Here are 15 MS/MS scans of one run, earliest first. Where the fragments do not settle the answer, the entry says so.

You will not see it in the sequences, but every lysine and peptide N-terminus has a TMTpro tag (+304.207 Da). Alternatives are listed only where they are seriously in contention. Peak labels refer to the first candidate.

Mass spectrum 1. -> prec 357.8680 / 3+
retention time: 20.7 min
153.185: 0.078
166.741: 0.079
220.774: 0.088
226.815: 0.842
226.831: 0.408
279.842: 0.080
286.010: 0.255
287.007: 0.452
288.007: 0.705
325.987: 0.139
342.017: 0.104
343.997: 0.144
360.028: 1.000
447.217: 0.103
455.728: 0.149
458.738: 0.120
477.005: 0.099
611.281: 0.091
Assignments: -
Top candidate: not identified
Precursor neutral mass: 1070.582 Da

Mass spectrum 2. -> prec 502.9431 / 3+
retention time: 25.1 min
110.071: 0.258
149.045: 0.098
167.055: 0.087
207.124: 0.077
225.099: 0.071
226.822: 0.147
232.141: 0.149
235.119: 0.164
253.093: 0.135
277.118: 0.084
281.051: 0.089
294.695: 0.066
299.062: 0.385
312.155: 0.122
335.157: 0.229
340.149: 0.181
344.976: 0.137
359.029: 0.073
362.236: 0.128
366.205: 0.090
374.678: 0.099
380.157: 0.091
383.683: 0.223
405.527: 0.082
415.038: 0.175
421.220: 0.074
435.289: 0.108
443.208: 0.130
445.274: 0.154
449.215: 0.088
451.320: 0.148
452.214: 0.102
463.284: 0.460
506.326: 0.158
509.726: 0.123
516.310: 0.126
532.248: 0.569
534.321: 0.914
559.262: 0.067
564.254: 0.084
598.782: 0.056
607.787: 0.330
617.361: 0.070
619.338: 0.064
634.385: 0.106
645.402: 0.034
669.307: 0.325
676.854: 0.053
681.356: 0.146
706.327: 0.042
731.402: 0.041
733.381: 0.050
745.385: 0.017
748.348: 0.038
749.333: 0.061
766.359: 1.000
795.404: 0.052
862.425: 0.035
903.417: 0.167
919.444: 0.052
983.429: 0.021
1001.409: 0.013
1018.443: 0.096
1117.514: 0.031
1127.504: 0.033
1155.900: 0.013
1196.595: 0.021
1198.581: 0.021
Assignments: 110.07 -> immonium H, 294.70 -> y2(2+), 451.32 -> y1, 619.34 -> b3, 645.40 -> y3, 733.38 -> b4, 862.43 -> b5, 919.44 -> b6
Top candidate: QADNEGHK [0.75]
Precursor neutral mass: 1505.807 Da
Further peaks fit a co-eluting peptide: GTAM[+15.9949]NPVDHPHGGGEGR, charge 4, m/z 502.99; its peaks: 232.14 -> y2, 463.28 -> b2, 532.25 -> y6, 534.32 -> b3, 669.31 -> y7, 681.36 -> b4, 766.36 -> y8, 795.40 -> b5, 903.42 -> y9, 1018.44 -> y10, 1117.51 -> y11

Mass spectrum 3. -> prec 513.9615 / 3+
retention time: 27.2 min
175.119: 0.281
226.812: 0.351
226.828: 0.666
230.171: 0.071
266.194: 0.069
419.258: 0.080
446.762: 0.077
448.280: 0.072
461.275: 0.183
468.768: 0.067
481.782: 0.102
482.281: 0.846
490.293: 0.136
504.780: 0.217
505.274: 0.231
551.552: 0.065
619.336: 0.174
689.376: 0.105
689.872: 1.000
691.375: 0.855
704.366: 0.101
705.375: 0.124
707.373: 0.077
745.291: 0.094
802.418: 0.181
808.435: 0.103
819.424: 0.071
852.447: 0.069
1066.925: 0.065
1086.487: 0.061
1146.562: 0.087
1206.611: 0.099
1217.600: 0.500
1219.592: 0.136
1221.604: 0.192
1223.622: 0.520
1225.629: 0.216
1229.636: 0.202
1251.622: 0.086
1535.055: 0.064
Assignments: 175.12 -> y1, 419.26 -> b1, 461.28 -> y5(2+), 490.29 -> b2, 619.34 -> b3
Top candidate: NAEAEKNR [0.80]
Precursor neutral mass: 1538.863 Da

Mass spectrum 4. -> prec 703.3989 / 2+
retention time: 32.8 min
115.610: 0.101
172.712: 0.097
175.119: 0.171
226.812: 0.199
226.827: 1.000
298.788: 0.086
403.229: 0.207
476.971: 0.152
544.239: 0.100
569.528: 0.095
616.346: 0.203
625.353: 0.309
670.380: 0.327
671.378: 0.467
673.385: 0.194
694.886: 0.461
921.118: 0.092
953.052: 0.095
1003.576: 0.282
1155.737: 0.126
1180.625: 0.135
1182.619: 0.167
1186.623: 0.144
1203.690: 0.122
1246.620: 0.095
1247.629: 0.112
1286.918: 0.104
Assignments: -
Top candidate: unidentified
Precursor neutral mass: 1404.783 Da

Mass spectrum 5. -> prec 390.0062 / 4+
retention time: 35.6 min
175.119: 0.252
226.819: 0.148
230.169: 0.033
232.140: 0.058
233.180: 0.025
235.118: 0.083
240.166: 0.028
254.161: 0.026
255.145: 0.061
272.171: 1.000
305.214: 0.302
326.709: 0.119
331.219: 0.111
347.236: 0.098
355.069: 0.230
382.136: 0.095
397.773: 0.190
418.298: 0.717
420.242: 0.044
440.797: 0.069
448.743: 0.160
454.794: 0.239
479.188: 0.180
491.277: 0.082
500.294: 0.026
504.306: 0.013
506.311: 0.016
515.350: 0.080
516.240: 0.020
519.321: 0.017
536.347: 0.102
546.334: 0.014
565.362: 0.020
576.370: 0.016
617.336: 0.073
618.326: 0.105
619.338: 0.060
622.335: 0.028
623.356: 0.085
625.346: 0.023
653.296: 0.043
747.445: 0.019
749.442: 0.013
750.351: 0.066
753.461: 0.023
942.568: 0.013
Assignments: -
Top candidate: unknown
Precursor neutral mass: 1555.996 Da

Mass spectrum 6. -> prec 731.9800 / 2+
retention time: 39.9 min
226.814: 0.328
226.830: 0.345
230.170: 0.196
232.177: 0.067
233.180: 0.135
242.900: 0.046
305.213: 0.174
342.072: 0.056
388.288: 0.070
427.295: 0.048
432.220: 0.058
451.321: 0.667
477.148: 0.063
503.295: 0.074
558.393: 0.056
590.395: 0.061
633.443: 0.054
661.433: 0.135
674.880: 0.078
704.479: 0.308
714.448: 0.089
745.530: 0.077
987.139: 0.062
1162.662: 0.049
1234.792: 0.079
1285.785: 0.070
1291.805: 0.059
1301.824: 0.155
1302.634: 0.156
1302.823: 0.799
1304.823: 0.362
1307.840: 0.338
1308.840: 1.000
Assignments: -
Top candidate: no peptide assigned
Precursor neutral mass: 1461.945 Da

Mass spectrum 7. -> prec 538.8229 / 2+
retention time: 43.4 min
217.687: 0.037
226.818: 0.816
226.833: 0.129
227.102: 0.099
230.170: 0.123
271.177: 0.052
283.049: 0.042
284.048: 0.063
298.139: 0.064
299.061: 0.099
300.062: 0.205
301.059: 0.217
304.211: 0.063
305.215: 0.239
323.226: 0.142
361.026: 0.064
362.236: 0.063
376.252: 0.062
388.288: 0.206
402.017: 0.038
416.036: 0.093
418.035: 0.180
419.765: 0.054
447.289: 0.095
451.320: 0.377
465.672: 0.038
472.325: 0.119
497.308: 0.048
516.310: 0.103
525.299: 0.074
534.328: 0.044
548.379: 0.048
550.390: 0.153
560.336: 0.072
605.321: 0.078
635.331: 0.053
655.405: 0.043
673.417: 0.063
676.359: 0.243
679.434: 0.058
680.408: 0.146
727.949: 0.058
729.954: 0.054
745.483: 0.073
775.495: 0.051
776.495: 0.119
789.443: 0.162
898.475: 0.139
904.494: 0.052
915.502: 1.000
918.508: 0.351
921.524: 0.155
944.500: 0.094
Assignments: 271.18 -> y2-NH3, 305.22 -> intact tag, 362.24 -> b1, 472.33 -> y4, 605.32 -> b3, 676.36 -> b4, 789.44 -> b5
Top candidate: GNEAILR [0.55]
Precursor neutral mass: 1075.631 Da

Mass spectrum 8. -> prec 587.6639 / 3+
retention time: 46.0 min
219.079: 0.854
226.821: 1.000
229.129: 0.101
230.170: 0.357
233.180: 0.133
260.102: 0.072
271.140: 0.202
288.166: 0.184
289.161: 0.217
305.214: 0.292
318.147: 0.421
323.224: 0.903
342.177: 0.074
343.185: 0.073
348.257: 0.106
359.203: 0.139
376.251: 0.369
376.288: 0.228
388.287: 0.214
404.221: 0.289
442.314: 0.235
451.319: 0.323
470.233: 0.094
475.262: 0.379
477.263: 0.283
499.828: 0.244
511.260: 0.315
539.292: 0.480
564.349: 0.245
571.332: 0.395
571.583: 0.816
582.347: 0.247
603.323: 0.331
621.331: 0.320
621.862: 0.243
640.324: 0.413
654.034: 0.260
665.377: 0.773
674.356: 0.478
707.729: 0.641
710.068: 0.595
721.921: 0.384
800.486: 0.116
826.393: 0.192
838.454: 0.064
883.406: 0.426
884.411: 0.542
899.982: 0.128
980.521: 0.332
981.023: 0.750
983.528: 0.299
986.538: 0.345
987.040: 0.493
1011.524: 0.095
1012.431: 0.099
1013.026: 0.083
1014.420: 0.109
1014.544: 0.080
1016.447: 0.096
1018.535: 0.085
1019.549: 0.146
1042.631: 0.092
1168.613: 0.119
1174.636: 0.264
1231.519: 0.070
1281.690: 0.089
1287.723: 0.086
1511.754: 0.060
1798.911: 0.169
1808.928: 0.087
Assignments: -
Top candidate: unidentified
Precursor neutral mass: 1759.970 Da

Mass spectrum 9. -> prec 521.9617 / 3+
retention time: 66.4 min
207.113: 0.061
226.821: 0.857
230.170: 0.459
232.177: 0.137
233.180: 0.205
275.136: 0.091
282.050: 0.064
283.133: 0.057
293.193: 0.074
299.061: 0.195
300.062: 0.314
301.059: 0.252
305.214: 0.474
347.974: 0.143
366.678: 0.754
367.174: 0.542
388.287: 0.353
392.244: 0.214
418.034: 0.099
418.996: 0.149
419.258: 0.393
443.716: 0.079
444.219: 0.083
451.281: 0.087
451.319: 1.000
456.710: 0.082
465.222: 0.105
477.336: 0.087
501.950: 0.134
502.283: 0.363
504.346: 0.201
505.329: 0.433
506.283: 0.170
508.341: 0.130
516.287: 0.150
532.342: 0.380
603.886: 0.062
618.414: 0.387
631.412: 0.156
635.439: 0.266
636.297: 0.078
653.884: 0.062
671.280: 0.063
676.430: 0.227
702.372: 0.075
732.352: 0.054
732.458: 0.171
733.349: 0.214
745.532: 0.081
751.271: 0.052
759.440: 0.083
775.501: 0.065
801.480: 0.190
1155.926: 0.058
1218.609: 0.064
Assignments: -
Top candidate: unknown
Precursor neutral mass: 1562.863 Da

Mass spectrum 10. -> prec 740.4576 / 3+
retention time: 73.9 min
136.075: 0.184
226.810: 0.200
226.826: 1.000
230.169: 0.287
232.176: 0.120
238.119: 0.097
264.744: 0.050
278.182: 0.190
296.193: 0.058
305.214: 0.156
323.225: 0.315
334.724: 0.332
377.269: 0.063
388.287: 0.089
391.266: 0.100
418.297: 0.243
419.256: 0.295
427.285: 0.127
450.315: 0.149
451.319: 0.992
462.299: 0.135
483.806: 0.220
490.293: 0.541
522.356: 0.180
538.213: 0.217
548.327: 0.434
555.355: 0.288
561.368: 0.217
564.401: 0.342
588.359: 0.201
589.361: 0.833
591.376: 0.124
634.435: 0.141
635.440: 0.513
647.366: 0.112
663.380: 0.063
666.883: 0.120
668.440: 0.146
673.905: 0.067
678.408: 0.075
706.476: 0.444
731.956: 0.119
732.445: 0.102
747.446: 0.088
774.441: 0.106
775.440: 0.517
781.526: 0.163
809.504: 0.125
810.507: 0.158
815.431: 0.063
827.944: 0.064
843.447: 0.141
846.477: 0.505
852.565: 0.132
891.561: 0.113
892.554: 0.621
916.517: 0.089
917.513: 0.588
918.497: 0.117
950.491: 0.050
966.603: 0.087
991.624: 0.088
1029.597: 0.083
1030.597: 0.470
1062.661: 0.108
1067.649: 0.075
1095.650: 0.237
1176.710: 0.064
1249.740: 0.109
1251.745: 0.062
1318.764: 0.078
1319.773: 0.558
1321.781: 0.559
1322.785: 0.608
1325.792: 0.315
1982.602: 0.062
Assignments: -
Top candidate: unassigned
Precursor neutral mass: 2218.351 Da
Part of the spectrum fits: NAVWAAIK, charge 2, m/z 740.96; its peaks: 451.32 -> y1, 490.29 -> b2, 564.40 -> y2, 589.36 -> b3, 635.44 -> y3, 706.48 -> y4, 775.44 -> b4, 846.48 -> b5, 892.55 -> y5, 917.51 -> b6, 991.62 -> y6, 1030.60 -> b7, 1062.66 -> y7

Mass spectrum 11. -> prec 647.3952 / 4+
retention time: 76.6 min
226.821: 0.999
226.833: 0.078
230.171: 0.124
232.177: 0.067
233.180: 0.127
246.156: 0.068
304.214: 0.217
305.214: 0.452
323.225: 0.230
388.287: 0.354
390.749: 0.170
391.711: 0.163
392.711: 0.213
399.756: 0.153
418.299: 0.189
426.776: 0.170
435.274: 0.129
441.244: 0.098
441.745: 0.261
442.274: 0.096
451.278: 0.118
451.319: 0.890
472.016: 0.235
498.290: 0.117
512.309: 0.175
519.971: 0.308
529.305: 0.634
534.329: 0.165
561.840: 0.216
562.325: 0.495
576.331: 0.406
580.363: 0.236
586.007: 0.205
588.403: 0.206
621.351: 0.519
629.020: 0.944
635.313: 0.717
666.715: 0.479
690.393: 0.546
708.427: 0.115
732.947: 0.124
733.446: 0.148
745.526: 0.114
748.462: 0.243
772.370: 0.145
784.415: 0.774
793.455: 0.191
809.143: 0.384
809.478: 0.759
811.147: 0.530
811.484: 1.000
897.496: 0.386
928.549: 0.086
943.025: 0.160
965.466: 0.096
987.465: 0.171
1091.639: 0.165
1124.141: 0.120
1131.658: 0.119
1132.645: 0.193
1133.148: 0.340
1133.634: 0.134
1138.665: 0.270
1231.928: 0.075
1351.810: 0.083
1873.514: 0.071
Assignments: 304.21 -> y2(2+), 305.21 -> intact tag, 426.78 -> b2(2+), 451.28 -> y9(3+), 451.32 -> y1, 512.31 -> b4(2+), 561.84 -> b5(2+), 732.95 -> y10(2+), 733.45 -> y10(2+) M+1, 748.46 -> b8(2+), 1091.64 -> y7, 1351.81 -> y9
Top candidate: KDNGVLFLIAANDRK [0.55]
Precursor neutral mass: 2585.552 Da

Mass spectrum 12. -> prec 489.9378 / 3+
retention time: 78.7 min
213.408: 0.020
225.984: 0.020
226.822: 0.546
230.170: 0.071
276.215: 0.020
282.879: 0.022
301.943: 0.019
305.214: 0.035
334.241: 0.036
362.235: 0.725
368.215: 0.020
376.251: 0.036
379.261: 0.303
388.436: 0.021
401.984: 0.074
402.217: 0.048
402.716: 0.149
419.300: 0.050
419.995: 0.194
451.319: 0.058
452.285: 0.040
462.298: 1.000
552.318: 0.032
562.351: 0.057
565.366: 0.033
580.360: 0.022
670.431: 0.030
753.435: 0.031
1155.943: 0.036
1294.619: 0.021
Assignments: -
Top candidate: unidentified
Precursor neutral mass: 1466.792 Da

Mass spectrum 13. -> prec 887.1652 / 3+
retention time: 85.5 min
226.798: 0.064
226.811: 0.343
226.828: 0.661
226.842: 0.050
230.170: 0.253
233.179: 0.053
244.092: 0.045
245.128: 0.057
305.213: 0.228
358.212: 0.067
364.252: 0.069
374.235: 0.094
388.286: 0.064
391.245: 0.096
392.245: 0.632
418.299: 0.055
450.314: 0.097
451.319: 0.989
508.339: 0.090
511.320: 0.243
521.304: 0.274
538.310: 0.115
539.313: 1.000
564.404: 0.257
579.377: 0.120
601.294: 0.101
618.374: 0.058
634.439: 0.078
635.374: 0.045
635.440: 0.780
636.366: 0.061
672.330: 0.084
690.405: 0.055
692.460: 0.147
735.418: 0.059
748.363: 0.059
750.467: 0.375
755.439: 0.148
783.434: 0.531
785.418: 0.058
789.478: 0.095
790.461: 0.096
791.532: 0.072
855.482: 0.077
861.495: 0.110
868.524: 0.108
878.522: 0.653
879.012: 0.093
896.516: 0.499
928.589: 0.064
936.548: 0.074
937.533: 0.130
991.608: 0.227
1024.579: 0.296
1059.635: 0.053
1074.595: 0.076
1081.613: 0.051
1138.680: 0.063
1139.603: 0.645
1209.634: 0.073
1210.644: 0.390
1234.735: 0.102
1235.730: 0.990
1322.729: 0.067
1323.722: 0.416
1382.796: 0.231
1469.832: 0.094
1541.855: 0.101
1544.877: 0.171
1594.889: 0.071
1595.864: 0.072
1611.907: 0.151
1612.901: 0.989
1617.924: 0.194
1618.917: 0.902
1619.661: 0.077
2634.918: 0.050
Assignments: -
Top candidate: not identified
Precursor neutral mass: 2658.474 Da
Part of the spectrum fits: SFPFIQDAIK, charge 2, m/z 887.52; its peaks: 451.32 -> y1, 539.31 -> b2, 564.40 -> y2, 635.44 -> y3, 636.37 -> b3, 750.47 -> y4, 783.43 -> b4, 878.52 -> y5, 896.52 -> b5, 991.61 -> y6, 1024.58 -> b6, 1138.68 -> y7, 1139.60 -> b7, 1210.64 -> b8, 1235.73 -> y8, 1323.72 -> b9, 1382.80 -> y9

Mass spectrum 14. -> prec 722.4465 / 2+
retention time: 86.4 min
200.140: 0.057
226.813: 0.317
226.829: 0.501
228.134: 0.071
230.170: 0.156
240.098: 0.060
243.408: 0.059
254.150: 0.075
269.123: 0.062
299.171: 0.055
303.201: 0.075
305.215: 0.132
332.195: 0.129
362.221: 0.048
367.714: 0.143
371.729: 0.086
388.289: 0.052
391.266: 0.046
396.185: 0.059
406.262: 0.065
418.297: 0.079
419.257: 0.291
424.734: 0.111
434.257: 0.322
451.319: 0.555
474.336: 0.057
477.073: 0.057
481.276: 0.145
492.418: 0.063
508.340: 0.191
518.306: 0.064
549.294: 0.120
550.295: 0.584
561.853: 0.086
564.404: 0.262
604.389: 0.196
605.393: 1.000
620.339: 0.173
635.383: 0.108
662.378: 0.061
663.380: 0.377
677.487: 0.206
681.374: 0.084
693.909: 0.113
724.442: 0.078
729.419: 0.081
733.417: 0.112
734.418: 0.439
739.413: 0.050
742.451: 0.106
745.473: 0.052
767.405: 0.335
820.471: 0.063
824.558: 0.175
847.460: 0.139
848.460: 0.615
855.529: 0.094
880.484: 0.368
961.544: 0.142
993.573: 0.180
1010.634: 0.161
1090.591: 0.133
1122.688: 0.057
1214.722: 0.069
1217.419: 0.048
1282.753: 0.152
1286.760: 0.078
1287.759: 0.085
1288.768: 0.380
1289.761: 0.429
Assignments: -
Top candidate: unknown
Precursor neutral mass: 1442.878 Da
Part of the spectrum fits: NMLANLEQVNATYGPLLHPGK, charge 4, m/z 722.90; its peaks: 451.32 -> y1, 508.34 -> y2, 550.30 -> b2, 605.39 -> y3, 663.38 -> b3, 734.42 -> b4, 742.45 -> y4, 848.46 -> b5, 961.54 -> b6, 1090.59 -> b7, 1122.69 -> y8

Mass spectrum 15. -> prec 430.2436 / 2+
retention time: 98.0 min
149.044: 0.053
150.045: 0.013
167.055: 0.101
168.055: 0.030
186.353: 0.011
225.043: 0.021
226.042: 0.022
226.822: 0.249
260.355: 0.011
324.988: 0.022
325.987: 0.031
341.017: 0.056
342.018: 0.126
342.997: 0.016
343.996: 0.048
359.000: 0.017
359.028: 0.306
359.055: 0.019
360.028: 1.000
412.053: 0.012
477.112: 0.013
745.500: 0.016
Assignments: -
Top candidate: not identified
Precursor neutral mass: 858.473 Da

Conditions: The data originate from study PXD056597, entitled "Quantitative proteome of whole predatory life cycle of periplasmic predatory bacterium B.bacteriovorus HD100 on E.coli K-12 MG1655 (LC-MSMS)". The biological material was derived from Bdellovibrio bacteriovorus HD100. Sample details: strain: HD100 and K-12 MG1655; material: cell pellet; genotype: wild type; medium: Ca/HEPES buffer. Proteins were cut into peptides with trypsin. Spectra were acquired on Orbitrap Fusion Lumos.